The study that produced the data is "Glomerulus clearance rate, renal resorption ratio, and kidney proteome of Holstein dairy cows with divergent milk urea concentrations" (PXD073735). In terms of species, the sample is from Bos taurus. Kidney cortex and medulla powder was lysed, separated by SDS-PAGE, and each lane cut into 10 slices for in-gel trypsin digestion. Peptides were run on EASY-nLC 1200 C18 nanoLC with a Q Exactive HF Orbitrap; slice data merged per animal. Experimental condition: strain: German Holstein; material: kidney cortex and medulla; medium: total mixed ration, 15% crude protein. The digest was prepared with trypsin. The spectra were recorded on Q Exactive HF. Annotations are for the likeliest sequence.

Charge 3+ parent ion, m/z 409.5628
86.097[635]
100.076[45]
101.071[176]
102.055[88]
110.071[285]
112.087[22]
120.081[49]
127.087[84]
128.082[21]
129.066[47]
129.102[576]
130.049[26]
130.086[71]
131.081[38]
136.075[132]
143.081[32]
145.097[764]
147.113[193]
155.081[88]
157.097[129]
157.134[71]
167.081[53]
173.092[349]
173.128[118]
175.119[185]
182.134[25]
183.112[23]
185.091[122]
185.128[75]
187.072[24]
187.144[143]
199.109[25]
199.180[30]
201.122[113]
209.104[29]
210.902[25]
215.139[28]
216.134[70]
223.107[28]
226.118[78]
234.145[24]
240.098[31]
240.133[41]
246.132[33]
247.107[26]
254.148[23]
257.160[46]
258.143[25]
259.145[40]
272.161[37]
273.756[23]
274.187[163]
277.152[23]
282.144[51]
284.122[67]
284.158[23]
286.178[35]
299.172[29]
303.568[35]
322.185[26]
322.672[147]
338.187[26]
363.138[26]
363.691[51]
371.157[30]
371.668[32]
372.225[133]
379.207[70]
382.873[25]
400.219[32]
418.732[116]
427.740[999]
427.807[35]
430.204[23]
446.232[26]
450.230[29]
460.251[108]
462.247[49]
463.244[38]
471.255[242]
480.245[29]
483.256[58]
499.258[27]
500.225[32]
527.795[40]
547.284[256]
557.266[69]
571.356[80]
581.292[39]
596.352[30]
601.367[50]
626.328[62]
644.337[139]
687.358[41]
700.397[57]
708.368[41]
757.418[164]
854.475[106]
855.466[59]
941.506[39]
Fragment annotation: 147.11 y1 +K, 372.23 y3 +PQ, 571.36 y5 +AK, 700.40 y6 +E, 757.42 y7 +G, 379.21 y7(2+), 854.48 y8 +P, 427.74 y8(2+), 941.51 y9 +S, 471.26 y9(2+), 527.80 y10(2+) +L, 173.09 b2 +TA, 286.18 b3 +L, 855.47 b9, 129.10 y1-H2O, 130.09 y1-NH3, 257.16 y2-H2O, 258.14 y2-NH3, 418.73 y8-H2O(2+), 462.25 y9-H2O(2+), 155.08 b2-H2O, 145.10 a2, 157.10 internal-SP-CO, 157.13 internal-AL-CO, 167.08 internal-SP-H2O, 173.13 internal-LS-CO, 183.11 internal-LS-H2O, 185.09 internal-SP, 185.13 internal-AL, 187.07 internal-GE, 201.12 internal-LS, 226.12 internal-PQ, 254.15 internal-ALS-H2O, 272.16 internal-ALS, 284.12 internal-PGE, 371.16 internal-SPGE, 483.26 internal-PGEAK, 86.10 L/I immonium, 101.07 Q immonium, 102.06 E immonium
Matches:
1. TALSPGEAKPQK [high]
Chemical formula: C53H91N15O18
Calculated monoisotopic mass: 1225.6667 Da
Backbone bonds with an ion: 8 of 11
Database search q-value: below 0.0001
Probably mixed in: SKYTTPSGEVR [z=3] - 175.12 y1, 216.13 b2, 274.19 y2, 460.25 y4, 480.25 b4, 547.28 y5, 581.29 b5, 644.34 y6